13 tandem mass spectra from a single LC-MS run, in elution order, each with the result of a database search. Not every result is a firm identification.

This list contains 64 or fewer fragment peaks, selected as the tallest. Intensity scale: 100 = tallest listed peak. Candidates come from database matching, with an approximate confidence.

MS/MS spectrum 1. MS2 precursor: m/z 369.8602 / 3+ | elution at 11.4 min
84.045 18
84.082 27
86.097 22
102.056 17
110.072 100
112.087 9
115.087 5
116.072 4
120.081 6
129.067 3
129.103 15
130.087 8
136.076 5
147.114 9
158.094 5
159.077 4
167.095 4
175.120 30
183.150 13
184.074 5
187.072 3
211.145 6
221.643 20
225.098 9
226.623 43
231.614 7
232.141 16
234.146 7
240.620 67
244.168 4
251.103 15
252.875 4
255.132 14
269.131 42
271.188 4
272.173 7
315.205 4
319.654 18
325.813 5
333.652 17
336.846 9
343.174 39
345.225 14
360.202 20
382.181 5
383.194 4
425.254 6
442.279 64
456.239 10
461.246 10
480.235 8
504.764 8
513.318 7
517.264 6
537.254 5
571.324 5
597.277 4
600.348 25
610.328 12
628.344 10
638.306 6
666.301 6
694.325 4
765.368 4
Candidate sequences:
* RADHGEPIGR (confidence 0.99)
Precursor error: +0.6 ppm
Bond coverage: 7 of 9
Neutral mass: 1106.559 Da
Residues the ladder does not order: R1-D3
Peak identities:
  84.05 immonium E-H2O
  86.10 immonium L/I
  102.06 immonium E
  110.07 immonium H
  112.09 immonium R-NH3
  158.09 y1-NH3
  159.08 internal AD-CO
  175.12 y1
  183.15 internal PI-CO
  187.07 internal AD
  211.15 internal PI
  221.64 y4^2
  231.61 b4-H2O^2
  232.14 y2
  240.62 b4^2
  269.13 b5^2
  333.65 b6^2
  343.17 b3
  345.23 y3
  382.18 b7^2
  425.25 y4-NH3
  442.28 y4
  480.24 b4
  537.25 b5
  571.32 y5
  610.33 y6-H2O
  628.34 y6
  638.31 a6
  666.30 b6

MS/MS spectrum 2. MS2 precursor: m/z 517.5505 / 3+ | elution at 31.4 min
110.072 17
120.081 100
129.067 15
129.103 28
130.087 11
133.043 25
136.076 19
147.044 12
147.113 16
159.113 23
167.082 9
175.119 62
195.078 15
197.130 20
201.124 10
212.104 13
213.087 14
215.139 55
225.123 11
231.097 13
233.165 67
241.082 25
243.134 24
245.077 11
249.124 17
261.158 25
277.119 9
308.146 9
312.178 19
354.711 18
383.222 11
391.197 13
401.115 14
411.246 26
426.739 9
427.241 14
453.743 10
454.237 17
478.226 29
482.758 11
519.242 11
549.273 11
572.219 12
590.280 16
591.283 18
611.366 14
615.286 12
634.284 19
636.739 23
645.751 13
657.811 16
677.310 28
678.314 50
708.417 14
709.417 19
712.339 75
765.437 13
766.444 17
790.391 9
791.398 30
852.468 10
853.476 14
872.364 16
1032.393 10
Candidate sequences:
* LFQ(deam)EC(cam)C(cam)PHSTDR (confidence 0.95)
Precursor error: +0.5 ppm
Bond coverage: 8 of 11
Neutral mass: 1549.630 Da
Residues the ladder does not order: L1-F2, Q3-E4, T10-D11
Peak identities:
  110.07 immonium H
  120.08 immonium F
  133.04 immonium C(cam)
  175.12 y1
  233.17 a2
  261.16 b2
  308.15 y5^2
  391.20 y3
  478.23 y4
  519.24 b4
  572.22 b9-NH3^2
  615.29 y5
  636.74 y10-H2O^2
  645.75 y10^2
  712.34 y6
  872.36 y7
  1032.39 y8

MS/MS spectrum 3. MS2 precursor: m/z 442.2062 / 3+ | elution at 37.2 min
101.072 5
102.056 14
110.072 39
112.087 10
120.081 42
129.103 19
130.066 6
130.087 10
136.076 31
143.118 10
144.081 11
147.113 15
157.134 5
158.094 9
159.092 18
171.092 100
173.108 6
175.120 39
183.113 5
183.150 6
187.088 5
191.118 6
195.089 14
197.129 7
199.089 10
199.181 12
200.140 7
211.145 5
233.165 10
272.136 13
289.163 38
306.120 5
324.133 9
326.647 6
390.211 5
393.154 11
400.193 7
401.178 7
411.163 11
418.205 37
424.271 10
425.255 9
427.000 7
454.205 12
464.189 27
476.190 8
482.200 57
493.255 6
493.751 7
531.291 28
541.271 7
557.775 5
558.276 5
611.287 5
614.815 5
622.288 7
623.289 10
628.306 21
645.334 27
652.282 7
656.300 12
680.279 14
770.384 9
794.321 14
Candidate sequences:
* HGEST(-h2o)WNLENR (confidence 0.80)
* HGES(-h2o)TWNLENR (confidence 0.10)
The site of the modification is ambiguous.
Neutral mass: 1323.597 Da
Peak identities (best match):
  102.06 immonium E
  110.07 immonium H
  112.09 immonium R-NH3
  158.09 y1-NH3
  159.09 immonium W
  175.12 y1
  195.09 b2
  272.14 y2-NH3
  289.16 y2
  306.12 b3-H2O
  324.13 b3
  393.15 b4-H2O
  400.19 y3-H2O
  401.18 y3-NH3
  411.16 b4
  418.21 y3
  454.21 b8^2
  476.19 b5-H2O
  531.29 y4
  628.31 y5-NH3
  645.33 y5
  652.28 a6
  680.28 b6
  794.32 b7

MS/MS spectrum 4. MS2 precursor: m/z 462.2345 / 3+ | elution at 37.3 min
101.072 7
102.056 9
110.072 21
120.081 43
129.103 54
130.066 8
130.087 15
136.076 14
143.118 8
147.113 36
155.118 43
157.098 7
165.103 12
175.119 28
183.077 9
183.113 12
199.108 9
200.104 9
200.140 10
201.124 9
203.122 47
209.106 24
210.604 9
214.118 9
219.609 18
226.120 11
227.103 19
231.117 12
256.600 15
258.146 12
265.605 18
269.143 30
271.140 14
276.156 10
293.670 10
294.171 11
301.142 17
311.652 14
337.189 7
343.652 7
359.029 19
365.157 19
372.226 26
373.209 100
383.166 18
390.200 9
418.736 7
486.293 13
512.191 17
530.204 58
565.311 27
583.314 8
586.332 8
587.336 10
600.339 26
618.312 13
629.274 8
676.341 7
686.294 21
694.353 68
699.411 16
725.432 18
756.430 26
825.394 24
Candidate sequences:
* AHSSM(ox)VGVNLPQ(deam)K (confidence 0.99)
Precursor error: +0.0 ppm
Bond coverage: 10 of 12
Neutral mass: 1383.682 Da
Residues the ladder does not order: A1-H2
Peak identities:
  110.07 immonium H
  129.10 y1-H2O
  130.07 y2-NH3^2
  130.09 y1-NH3
  147.11 y1
  209.11 b2
  256.60 b5-H2O^2
  258.15 y2-H2O
  265.61 b5^2
  271.14 internal GVN
  276.16 y2
  343.65 b7^2
  365.16 b4-H2O
  373.21 y3
  383.17 b4
  486.29 y4
  512.19 b5-H2O
  530.20 b5
  583.31 y5-NH3
  600.34 y5
  629.27 b6
  686.29 b7
  699.41 y6
  756.43 y7

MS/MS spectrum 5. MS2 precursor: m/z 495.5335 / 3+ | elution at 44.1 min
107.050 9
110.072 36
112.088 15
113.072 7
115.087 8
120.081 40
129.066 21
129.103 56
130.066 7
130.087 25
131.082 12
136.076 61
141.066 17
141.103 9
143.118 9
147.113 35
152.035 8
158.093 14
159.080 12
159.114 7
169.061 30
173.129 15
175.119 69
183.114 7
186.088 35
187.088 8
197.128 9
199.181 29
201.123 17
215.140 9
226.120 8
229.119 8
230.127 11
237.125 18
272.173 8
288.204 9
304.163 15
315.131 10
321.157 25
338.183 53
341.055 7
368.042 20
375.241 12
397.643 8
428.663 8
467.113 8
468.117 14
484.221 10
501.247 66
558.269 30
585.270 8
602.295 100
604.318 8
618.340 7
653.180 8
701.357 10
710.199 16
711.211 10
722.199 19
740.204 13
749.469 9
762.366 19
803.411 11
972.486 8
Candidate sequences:
* GQEVETSVTYYR and an iron(III) ion in place of three protons (+52.911 Da), position not fixed by the fragments (confidence 0.90)
Neutral mass: 1483.579 Da
Peak identities:
  112.09 immonium R-NH3
  136.08 immonium Y
  158.09 a2
  169.06 b2-NH3
  173.13 internal VT-CO
  175.12 y1
  183.11 internal VT-H2O
  186.09 b2
  201.12 internal VT
  229.12 internal VE
  321.16 y2-NH3
  338.18 y2
  368.04 b3
  467.11 b4
  484.22 y3-NH3
  501.25 y3
  585.27 y4-NH3
  602.30 y4
  701.36 y5

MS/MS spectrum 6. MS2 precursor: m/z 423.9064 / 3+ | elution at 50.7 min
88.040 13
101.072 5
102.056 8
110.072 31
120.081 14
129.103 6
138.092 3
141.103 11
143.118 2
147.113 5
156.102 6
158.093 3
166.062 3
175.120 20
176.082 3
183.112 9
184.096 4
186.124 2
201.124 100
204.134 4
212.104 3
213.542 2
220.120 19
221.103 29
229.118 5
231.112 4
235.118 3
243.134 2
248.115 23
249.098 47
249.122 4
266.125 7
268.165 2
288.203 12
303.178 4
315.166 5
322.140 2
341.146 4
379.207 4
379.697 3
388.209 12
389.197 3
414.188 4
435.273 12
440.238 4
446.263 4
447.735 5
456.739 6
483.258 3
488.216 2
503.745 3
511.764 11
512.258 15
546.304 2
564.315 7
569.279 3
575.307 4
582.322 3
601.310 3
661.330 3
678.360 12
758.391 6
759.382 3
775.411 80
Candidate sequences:
* (cam)-KEPAVLELEGK (confidence 0.20)
* KE(cam)PAVLELEGK (confidence 0.10)
The site of the modification is ambiguous.
Neutral mass: 1268.697 Da
Peak identities (best match):
  102.06 immonium E
  129.10 y1-H2O
  147.11 y1
  186.12 b1
  204.13 y2
  315.17 b2
  446.26 y4
  483.26 b4
  564.32 b5-H2O
  575.31 y5
  582.32 b5

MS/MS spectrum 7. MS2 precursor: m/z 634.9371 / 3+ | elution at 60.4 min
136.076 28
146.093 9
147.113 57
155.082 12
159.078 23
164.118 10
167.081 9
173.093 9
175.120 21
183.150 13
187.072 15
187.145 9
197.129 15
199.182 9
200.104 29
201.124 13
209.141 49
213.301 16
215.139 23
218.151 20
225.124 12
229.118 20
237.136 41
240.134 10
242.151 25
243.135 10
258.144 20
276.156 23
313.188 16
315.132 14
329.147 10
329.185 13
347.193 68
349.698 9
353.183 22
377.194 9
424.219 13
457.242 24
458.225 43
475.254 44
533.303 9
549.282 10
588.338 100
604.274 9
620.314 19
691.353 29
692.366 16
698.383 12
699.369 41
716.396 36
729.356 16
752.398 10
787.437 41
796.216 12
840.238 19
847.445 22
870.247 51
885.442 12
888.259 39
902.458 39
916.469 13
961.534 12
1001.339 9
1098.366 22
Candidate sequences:
* QYTSPEEIDAQLQAEK + an iron(III) ion in place of three protons (+52.911 Da) (site open) (confidence 0.90)
Neutral mass: 1901.789 Da
Peak identities:
  136.08 immonium Y
  147.11 y1
  159.08 internal DA-CO
  187.07 internal DA
  200.10 internal AQ
  201.12 internal ID-CO
  215.14 internal EI-CO
  225.12 internal EI-H2O
  229.12 internal ID
  242.15 internal QL
  243.14 internal EI
  258.14 y2-H2O
  276.16 y2
  313.19 internal AQL
  315.13 internal DAQ
  329.15 internal QAE
  329.19 y3-H2O
  347.19 y3
  349.70 y6-H2O^2
  457.24 y4-H2O
  458.23 y4-NH3
  475.25 y4
  588.34 y5
  698.38 y6-H2O
  699.37 y6-NH3
  716.40 y6
  787.44 y7
  870.25 b7-H2O
  885.44 y8-NH3
  888.26 b7
  902.46 y8
  1001.34 b8
  1098.37 b9-H2O

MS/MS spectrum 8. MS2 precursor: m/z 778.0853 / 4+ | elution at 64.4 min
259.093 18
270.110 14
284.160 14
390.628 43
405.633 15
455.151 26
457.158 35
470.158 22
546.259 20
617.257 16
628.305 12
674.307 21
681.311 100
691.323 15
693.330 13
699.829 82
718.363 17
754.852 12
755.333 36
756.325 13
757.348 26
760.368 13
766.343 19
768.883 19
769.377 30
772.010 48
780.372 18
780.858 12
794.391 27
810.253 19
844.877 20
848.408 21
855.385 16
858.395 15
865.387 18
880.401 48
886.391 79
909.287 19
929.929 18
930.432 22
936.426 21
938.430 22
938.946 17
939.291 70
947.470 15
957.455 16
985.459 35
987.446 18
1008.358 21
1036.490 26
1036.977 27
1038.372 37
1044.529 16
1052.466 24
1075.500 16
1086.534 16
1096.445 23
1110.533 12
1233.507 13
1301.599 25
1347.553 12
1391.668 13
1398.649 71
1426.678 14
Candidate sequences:
* SRPSEAEEVPVSFDQPPEGSHLPC(cam)YNK with an iron(III) ion in place of three protons (+52.911 Da); the site is not settled (confidence 0.40)
Neutral mass: 3108.312 Da
Peak identities:
  284.16 internal PVS
  405.63 b7^2
  470.16 b8^2
  546.26 internal PVSFD
  628.31 b6
  681.31 y5
  691.32 y18^3
  699.83 y12^2
  754.85 y13-H2O^2
  755.33 y13-NH3^2
  756.33 y26^4
  794.39 y6
  810.25 b7
  886.39 y15-NH3^2
  938.43 y16^2
  939.29 b8
  1036.49 y18^2
  1038.37 b9
  1075.50 y9
  1301.60 y11
  1398.65 y12

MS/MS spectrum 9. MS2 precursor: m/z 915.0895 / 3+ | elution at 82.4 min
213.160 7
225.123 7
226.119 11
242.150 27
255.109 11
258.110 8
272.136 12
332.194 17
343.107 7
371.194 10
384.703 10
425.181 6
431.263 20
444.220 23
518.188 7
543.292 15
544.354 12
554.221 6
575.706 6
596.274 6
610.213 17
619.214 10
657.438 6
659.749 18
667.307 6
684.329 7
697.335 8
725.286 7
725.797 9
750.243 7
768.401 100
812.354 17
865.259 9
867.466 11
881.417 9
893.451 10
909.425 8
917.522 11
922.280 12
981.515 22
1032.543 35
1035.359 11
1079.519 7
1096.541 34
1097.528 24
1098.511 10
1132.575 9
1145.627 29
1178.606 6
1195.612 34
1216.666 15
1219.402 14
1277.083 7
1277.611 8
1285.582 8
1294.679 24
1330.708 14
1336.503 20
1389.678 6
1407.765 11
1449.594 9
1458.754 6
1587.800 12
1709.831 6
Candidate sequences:
* DRPQEADGIDSVIVVDNVPQVGPDR, carrying an iron(III) ion in place of three protons (+52.911 Da) at an undetermined site (confidence 0.90)
Neutral mass: 2742.247 Da
Peak identities:
  213.16 internal VI
  226.12 internal PQ
  255.11 b2-NH3
  258.11 internal QE
  272.14 b2
  384.70 y7^2
  444.22 y4
  518.19 b9^2
  543.29 y5
  575.71 b10^2
  610.21 b11-H2O^2
  619.21 b11^2
  659.75 b12-H2O^2
  697.34 b6
  725.29 b13^2
  768.40 y7
  865.26 b7
  867.47 y8
  909.43 p-NH3^3
  922.28 b8
  981.52 y9
  1035.36 b9
  1079.52 y10-NH3
  1096.54 y10
  1195.61 y11
  1219.40 b11-H2O
  1294.68 y12
  1336.50 b12
  1407.77 y13
  1449.59 b13

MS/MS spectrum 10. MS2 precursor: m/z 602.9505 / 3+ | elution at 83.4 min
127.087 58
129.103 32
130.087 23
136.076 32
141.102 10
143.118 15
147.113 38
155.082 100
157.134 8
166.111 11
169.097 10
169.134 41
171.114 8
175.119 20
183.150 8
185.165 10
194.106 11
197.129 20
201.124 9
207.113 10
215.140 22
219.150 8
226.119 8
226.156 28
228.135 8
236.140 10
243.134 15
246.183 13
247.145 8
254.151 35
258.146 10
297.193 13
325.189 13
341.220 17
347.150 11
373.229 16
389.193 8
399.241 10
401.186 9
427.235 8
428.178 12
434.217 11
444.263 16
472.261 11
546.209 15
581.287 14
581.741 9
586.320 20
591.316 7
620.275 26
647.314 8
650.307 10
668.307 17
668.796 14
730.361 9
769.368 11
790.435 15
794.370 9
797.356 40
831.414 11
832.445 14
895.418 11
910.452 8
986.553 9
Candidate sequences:
* RNYFSELTM(ox)ELEEK picked at isotope +2 (confidence 0.90)
Bond coverage: 8 of 13
Neutral mass: 1805.830 Da (M+2 peak)
Residues the ladder does not order: R1-Y3, E10-E13
Peak identities:
  129.10 y1-H2O
  130.09 y1-NH3
  136.08 immonium Y
  147.11 y1
  258.15 y2-H2O
  434.22 b3
  581.29 b4
  647.31 y5
  650.31 b5-H2O
  668.31 b5
  730.36 y6-CH4SO
  769.37 a6
  794.37 y6
  797.36 b6
  831.41 y7-CH4SO
  895.42 y7
  910.45 b7

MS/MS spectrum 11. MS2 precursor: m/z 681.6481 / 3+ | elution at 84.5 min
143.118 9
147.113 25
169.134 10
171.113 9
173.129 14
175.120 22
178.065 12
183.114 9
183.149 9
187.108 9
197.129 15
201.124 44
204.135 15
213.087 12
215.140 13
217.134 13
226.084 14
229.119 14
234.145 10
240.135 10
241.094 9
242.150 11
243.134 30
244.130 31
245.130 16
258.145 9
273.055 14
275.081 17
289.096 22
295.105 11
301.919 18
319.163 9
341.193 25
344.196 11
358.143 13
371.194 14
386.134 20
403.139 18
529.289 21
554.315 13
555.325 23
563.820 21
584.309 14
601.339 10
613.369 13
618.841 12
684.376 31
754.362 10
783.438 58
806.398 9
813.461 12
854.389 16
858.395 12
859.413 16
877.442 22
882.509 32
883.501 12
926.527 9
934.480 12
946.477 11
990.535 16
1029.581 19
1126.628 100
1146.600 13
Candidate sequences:
* C(pyrocam)ELENC(cam)QPFVVETLHGK (confidence 0.75)
Neutral mass: 2041.922 Da
Peak identities:
  147.11 y1
  187.11 y2-NH3
  204.14 y2
  273.06 b2
  341.19 y3
  344.20 internal PFV
  358.14 a3
  386.13 b3
  403.14 internal NC(cam)Q
  555.33 y5
  563.82 y10^2
  618.84 y11-H2O^2
  684.38 y6
  783.44 y7
  877.44 y15-NH3^2
  882.51 y8
  1029.58 y9
  1126.63 y10

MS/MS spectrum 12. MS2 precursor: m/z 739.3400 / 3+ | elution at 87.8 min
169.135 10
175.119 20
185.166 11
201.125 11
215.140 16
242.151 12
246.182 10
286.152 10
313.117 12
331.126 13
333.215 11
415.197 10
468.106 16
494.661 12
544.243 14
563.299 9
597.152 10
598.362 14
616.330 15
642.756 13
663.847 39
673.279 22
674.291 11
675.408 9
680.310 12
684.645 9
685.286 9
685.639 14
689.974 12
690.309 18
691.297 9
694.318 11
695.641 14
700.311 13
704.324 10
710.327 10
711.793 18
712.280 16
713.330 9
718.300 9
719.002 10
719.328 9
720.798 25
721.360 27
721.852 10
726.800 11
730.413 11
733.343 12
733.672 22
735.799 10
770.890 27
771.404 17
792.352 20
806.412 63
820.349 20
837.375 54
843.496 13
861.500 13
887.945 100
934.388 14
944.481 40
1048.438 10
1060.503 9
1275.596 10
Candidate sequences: no confident match
Neutral mass: 2214.998 Da

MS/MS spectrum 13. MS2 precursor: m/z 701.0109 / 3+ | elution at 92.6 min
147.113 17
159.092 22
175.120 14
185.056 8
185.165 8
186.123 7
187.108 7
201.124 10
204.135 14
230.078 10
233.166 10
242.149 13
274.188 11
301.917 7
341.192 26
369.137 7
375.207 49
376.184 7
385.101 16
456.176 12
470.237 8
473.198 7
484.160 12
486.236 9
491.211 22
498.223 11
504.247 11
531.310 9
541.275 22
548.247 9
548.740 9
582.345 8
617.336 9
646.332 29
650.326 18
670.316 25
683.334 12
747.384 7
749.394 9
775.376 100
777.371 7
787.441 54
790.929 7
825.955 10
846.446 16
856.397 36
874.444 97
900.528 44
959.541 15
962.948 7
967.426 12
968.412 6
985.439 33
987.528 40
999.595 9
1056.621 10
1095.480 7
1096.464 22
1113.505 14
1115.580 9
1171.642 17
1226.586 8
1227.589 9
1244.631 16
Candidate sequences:
* RFNIDEVLQEWEAEHGK picked at isotope +1 (confidence 0.99)
Bond coverage: 13 of 16
Neutral mass: 2100.011 Da (M+1 peak)
Residues the ladder does not order: R1-I4
Peak identities:
  147.11 y1
  159.09 immonium W
  186.12 y2-H2O
  187.11 y2-NH3
  204.14 y2
  242.15 internal LQ
  341.19 y3
  375.21 internal FNI
  470.24 y4
  531.31 b4
  541.28 y5
  548.25 y9-H2O^2
  548.74 y9-NH3^2
  646.33 b5
  670.32 y6
  747.38 a6
  775.38 b6
  846.45 a7
  856.40 y7
  874.44 b7
  967.43 y8-H2O
  968.41 y8-NH3
  985.44 y8
  987.53 b8
  1095.48 y9-H2O
  1096.46 y9-NH3
  1113.51 y9
  1115.58 b9
  1226.59 y10
  1227.59 y10 13C
  1244.63 b10

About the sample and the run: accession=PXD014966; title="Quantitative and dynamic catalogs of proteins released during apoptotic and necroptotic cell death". Origin (species): Homo sapiens. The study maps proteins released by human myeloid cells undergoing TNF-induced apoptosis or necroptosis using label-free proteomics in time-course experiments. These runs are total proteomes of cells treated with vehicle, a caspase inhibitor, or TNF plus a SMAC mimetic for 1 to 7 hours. Urea denaturation and sonication, DTT reduction, iodoacetamide alkylation, LysC/trypsin overnight digestion, C18 StageTip cleanup; label-free LC-MS/MS on Orbitrap instruments. Recorded for this sample: time: 7 h; method: label-free. The enzyme used for digestion was trypsin. Precursor fragmentation: HCD.